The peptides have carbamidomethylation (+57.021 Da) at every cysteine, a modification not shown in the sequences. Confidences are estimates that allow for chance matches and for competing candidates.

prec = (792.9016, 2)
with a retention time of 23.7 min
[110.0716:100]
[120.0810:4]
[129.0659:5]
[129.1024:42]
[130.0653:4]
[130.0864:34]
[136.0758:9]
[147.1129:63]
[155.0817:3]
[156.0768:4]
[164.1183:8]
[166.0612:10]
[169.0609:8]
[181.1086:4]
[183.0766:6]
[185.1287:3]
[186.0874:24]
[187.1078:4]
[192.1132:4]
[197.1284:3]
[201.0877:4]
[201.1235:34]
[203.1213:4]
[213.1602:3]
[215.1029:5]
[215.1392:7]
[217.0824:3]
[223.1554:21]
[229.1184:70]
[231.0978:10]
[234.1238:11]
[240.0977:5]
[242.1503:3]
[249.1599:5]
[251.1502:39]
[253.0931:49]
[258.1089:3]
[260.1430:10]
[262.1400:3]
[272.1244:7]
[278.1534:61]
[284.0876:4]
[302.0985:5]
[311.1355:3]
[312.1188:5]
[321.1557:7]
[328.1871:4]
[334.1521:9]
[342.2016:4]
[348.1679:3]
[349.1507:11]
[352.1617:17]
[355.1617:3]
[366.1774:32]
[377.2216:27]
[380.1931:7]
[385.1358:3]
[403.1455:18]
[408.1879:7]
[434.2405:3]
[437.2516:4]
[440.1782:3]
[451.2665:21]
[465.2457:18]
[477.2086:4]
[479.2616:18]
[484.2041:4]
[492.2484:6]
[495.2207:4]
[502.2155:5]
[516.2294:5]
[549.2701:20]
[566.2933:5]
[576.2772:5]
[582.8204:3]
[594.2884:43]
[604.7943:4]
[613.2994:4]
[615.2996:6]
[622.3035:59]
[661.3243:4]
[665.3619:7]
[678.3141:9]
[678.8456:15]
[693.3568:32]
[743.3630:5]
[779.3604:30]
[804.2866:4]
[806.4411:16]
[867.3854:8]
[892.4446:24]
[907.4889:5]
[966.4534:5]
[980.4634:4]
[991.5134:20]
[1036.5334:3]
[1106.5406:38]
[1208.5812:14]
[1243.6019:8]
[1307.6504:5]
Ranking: {"VELHDVITEGDVMK": "confident"}
PTMs: none
Chemical formula: C68H113N17O24S
Cleavages seen: 13 of 13
Measured neutral mass: 1583.789 Da
Assigned peaks:
110.0716: Imm-H
129.1024: y1-18
130.0864: y1-17
147.1129: y1
187.1078: int(DV-28)
197.1284: int(IT-18)
201.1235: a2
213.1602: int(VI)
215.1029: int(DV)
215.1392: int(IT)
223.1554: int(LH-28)
229.1184: b2
231.0978: int(TE)
251.1502: int(LH)
253.0931: int(HD)
260.1430: y2-18
272.1244: int(GDV)
278.1534: y2
284.0876: int(EGD-18)
302.0985: int(EGD)
328.1871: int(DVI)
342.2016: b3
352.1617: int(HDV)
366.1774: int(LHD)
377.2216: y3
380.1931: int(ELH)
403.1455: int(TEGD)
451.2665: a4
465.2457: int(LHDV)
479.2616: b4
492.2484: y4
495.2207: int(ELHD)
549.2701: y5
566.2933: a5
576.2772: b5-18
594.2884: b5
604.7943: b11(2+)
613.2994: y11-18(2+)
622.3035: y11(2+)
665.3619: a6
678.3141: y6
678.8456: y12(2+)
693.3568: b6
743.3630: y13(2+)
779.3604: y7
806.4411: b7
892.4446: y8
907.4889: b8
991.5134: y9
1036.5334: b9
1106.5406: y10
1208.5812: b11
1243.6019: y11
1307.6504: b12

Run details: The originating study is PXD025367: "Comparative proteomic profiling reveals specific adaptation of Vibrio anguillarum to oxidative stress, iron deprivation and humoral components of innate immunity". The sample was sourced from Vibrio anguillarum. The proteins had been digested by trypsin. Data were collected with HCD fragmentation on Q Exactive.